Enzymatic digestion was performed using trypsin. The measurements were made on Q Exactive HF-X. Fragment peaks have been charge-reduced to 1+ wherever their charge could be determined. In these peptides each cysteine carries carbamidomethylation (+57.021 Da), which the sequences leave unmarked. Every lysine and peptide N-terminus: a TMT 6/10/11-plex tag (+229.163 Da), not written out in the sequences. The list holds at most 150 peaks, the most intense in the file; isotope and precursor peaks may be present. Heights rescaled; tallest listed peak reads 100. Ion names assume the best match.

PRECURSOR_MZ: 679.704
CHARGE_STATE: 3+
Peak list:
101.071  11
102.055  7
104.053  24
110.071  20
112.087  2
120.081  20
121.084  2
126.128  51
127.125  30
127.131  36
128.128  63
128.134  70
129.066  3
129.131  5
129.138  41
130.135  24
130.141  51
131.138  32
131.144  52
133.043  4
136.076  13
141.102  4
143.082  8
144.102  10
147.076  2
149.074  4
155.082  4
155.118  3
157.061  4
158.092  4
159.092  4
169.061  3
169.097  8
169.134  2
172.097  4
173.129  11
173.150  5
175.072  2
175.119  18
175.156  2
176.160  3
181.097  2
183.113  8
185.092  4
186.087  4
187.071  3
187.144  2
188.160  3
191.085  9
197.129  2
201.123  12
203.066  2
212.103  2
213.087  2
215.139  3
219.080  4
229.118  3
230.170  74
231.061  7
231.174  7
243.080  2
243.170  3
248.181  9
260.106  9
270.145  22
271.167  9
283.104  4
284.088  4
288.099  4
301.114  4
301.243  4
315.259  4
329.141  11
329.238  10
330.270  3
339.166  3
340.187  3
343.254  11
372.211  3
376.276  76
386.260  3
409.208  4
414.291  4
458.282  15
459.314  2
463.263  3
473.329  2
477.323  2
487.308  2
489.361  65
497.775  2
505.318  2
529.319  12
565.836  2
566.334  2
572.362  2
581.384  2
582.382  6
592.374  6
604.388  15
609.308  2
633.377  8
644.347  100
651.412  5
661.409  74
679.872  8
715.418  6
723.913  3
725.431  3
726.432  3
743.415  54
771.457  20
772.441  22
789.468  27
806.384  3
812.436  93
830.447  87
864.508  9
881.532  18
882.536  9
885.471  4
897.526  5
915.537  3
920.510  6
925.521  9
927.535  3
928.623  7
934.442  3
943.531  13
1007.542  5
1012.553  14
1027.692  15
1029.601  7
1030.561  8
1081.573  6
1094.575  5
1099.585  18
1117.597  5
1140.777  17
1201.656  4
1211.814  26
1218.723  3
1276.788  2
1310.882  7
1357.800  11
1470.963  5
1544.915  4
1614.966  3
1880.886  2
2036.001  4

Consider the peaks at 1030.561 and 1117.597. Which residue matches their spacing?
Observed 87.036, residue mass 87.032, matched to serine (S).

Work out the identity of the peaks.
y1 = 376.28, y2 = 489.36, y3 = 604.39, y4 = 661.41, y5 = 789.47, y6 = 920.51, y7 = 1007.54, y8 = 1094.58, b1 = 329.24, b2 = 458.28, b3 = 529.32, b4 = 644.35, b5 = 743.42, b6 = 830.45, b7 = 943.53, b8 = 1030.56, b9 = 1117.60, y5-18 = 771.46, y5-17 = 772.44, b6-18 = 812.44, b7-18 = 925.52, b8-18 = 1012.55, b9-18 = 1099.59, a1 = 301.24, a5 = 715.42, a7 = 915.54, internal SS-28 = 147.08, internal SS-18 = 157.06, internal QG-28 = 158.09, internal SL-28 = 173.13, internal SS = 175.07, internal SL-18 = 183.11, internal QG = 186.09, internal AD = 187.07, internal SM-28 = 191.09, internal SL = 201.12, internal SM = 219.08, internal DL = 229.12, internal MQ = 260.11, internal QGD = 301.11, Q immonium = 101.07, E immonium = 102.06, M immonium = 104.05, whole tag = 230.17, reporter = 126.13, reporter = 127.13, reporter = 127.13, reporter = 128.13, reporter = 128.13, reporter = 129.13, reporter = 129.14, reporter = 130.14, reporter = 130.14, reporter = 131.14, reporter = 131.14, whole tag isotope = 231.17

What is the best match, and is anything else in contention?
#1 VEADVSLSSMQGDLK: confident